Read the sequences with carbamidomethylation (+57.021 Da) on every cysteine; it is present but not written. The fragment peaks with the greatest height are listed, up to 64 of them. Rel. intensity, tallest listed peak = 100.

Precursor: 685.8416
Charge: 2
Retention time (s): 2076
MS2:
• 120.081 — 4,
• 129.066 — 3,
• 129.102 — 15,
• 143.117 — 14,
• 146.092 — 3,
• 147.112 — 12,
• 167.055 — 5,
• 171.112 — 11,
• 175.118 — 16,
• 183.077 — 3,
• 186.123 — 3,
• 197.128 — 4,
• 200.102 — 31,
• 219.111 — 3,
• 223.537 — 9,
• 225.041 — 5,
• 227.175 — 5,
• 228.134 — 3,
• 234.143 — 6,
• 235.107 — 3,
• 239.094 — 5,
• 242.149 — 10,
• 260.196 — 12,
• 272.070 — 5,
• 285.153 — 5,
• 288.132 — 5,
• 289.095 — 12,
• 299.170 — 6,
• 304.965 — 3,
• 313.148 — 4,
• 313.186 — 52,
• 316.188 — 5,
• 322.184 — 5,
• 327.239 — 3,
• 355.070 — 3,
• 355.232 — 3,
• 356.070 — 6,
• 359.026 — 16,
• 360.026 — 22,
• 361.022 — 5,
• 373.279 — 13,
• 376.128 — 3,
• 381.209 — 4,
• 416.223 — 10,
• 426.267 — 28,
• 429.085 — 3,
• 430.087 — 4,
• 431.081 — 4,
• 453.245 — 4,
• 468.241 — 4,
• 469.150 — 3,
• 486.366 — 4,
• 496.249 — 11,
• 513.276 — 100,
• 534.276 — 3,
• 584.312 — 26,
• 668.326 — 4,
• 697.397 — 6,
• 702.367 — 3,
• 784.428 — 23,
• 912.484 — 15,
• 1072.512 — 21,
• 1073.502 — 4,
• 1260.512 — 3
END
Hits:
#1 GLQCQSLAPPSGR, probability 99%
Mods: only the fixed ones
Chemical formula: C56H95N19O19S
Error: -6.3 ppm
Bonds covered: 9 of 12
Source protein: Putative ribosome-binding factor A, mitochondrial (Rbfa, Q6P3B9)
Protein positions: 258-270
Peaks accounted for:
y1	175.118
y4	416.223
y5	513.276
y6	584.312
y7	697.397
y8	784.428
y9	912.484
y10	1072.512
b2	171.112
b3	299.170
y5-NH3	496.249
a2	143.117
int(CQS)	376.128

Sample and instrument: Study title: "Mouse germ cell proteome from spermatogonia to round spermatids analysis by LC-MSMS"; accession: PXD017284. The sample was taken from Mus musculus. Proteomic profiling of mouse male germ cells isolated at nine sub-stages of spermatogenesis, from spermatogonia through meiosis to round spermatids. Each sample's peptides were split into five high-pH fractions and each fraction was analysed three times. Protease used: trypsin. Spectra from Q Exactive HF, fragmentation method HCD.